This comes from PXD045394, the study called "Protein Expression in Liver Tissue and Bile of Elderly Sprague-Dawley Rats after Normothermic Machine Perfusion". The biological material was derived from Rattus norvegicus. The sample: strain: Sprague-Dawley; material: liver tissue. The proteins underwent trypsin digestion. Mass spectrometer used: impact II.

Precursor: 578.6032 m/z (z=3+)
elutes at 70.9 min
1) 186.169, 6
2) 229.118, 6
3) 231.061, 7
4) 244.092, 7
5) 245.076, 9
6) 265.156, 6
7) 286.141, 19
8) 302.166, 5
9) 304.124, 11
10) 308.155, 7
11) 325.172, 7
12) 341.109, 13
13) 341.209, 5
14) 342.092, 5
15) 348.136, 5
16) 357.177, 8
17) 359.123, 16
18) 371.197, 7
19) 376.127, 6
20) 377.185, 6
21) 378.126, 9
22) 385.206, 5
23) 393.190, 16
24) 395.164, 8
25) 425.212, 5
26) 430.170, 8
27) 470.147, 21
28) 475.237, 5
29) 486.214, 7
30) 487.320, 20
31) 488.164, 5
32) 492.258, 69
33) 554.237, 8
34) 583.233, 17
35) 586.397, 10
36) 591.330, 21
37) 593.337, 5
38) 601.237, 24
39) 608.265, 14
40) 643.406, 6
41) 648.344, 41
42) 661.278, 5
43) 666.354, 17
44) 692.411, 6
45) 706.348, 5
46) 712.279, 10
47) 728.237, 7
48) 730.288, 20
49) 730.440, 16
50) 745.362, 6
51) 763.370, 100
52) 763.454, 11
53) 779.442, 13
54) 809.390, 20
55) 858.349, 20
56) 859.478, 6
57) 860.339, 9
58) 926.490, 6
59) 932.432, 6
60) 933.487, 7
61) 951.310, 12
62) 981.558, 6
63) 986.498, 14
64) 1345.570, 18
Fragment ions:
  393.190 y3
  492.258 y4
  591.330 y5
  648.344 y6
  763.370 y7
  933.487 y9
  244.092 b2
  359.123 b3
  488.164 b4
  601.237 b5
  730.288 b6
  858.349 b8
  475.237 y4-NH3
  745.362 y7-H2O
  986.498 y10-H2O
  341.109 b3-H2O
  342.092 b3-NH3
  470.147 b4-H2O
  583.233 b5-H2O
  712.279 b6-H2O
  229.118 int(ID)
  245.076 int(DE)
  286.141 int(GID)
  357.177 int(AGID)
  385.206 int(IDGV)
Proposed sequence: ENDEIEAGIDGVVSMR
Posterior probability: 99%
PTMs: none
Elemental formula: C70H116N20O29S
Mass error: -3.5 ppm
Share of listed intensity explained: 59%
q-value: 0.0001
Taxon: Rattus norvegicus
Precursor neutral mass: 1732.788 Da